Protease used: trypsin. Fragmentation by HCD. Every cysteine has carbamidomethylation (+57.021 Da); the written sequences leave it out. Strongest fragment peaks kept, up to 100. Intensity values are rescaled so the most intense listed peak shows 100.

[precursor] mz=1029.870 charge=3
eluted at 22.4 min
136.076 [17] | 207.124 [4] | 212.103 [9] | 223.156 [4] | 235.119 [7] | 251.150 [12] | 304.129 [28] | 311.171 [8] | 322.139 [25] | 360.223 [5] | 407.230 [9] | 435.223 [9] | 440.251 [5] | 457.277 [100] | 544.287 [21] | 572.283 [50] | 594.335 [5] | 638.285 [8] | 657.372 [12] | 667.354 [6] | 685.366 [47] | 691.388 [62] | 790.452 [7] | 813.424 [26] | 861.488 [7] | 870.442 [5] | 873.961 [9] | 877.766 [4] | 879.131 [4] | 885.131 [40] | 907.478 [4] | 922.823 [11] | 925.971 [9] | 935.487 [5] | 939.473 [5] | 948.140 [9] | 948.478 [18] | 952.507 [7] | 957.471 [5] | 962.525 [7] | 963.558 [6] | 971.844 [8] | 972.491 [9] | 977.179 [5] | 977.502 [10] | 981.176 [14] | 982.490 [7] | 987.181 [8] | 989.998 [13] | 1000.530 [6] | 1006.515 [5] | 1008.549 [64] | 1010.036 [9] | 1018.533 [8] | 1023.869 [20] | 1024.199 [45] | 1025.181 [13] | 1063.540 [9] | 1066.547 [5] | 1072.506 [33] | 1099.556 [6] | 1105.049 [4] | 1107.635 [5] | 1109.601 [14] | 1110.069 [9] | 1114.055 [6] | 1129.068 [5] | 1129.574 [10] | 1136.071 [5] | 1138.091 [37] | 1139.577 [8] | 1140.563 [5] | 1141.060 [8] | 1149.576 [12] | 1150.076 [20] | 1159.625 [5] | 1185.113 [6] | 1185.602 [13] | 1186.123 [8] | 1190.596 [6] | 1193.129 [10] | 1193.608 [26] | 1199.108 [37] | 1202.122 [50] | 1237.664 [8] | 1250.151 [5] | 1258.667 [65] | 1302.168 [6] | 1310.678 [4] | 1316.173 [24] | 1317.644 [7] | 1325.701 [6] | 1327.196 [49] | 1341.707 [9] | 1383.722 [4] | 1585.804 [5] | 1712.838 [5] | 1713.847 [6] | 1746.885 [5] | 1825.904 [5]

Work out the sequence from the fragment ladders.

The 3+ precursor ion, m/z 1029.870, has neutral mass 3086.588 Da.

y fragments, read from the C-terminus, starting with one water and one proton (19.018):
y? 360.223: +341.205 = an unresolved gap
y? 457.277: +97.054 = P
y? 594.335: +137.058 = H
y? 691.388: +97.053 = P
y? 790.452: +99.064 = V
y? 861.488: +71.036 = A
y? 962.525: +101.037 = T
y? 1109.601: +147.076 = F
y? 1237.664: +128.063 = Q
y? 1746.885: +509.221 = an unresolved gap
The whole peptide (MH+) lies 1340.71 above the last y ion, matching an unresolved gap

From the N-terminus, the b series, with one proton (1.007) as its origin:
b? 322.139: +321.132 = an unresolved gap
b? 435.223: +113.084 = L/I
b? 572.283: +137.060 = H
b? 685.366: +113.083 = L/I
b? 813.424: +128.058 = Q
b? 870.442: +57.018 = G
b? 957.471: +87.029 = S
b? 1072.506: +115.035 = D
b? 1185.602: +113.096 = L/I
b? 1341.707: +156.105 = R

These steps get as far as [gap 321.132]LHLQGSDLR[gap 509.221]QFTAVPHP[gap 341.205], leaving the gaps open. L is written for L/I.

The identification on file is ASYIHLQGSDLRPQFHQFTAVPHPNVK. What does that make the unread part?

ASY weighs 321.132, for the gap of 321.132.
PQFH weighs 509.239, for the gap of 509.221.
NVK weighs 341.206, for the gap of 341.205.
Total: 3086.584 Da calculated, 3086.588 Da from the precursor.

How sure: 99%
Explained peaks: y3 360.223 | y4 457.277 | y5 594.335 | y6 691.388 | y7 790.452 | y8 861.488 | y9 962.525 | y10 1109.601 | y11 1237.664 | y15 1746.885 | y15²⁺ 873.961 | y17²⁺ 1008.549 | y20²⁺ 1138.091 | y21²⁺ 1202.122 | y22²⁺ 1258.667 | y23²⁺ 1327.196 | y24²⁺ 1383.722 | y24³⁺ 922.823 | y25³⁺ 977.179 | b3 322.139 | b4 435.223 | b5 572.283 | b6 685.366 | b7 813.424 | b8 870.442 | b9 957.471 | b10 1072.506 | b11 1185.602 | b12 1341.707 | b15 1713.847 | b16²⁺ 925.971 | b17²⁺ 989.998 | b18²⁺ 1063.540 | b19²⁺ 1114.055 | b20²⁺ 1149.576 | b21²⁺ 1199.108 | b23²⁺ 1316.173 | y4-NH3 440.251 | y20-H2O²⁺ 1129.068 | y20-NH3²⁺ 1129.574 | y21-H2O²⁺ 1193.129 | y21-NH3²⁺ 1193.608 | y22-NH3²⁺ 1250.151 | b3-H2O 304.129 | b6-H2O 667.354 | b9-H2O 939.473 | b19-H2O²⁺ 1105.049 | b20-H2O²⁺ 1140.563 | b20-NH3²⁺ 1141.060 | b21-NH3²⁺ 1190.596 | a4 407.230 | a5 544.287 | a6 657.372 | precursor-H2O³⁺ 1023.869 | precursor-NH3³⁺ 1024.199 | int. PH-CO 207.124 | int. PN 212.103 | int. IH-CO 223.156 | int. PH 235.119 | int. IH 251.150 | int. PNV 311.171 | imm. Y 136.076 | b20²⁺ 13C 1150.076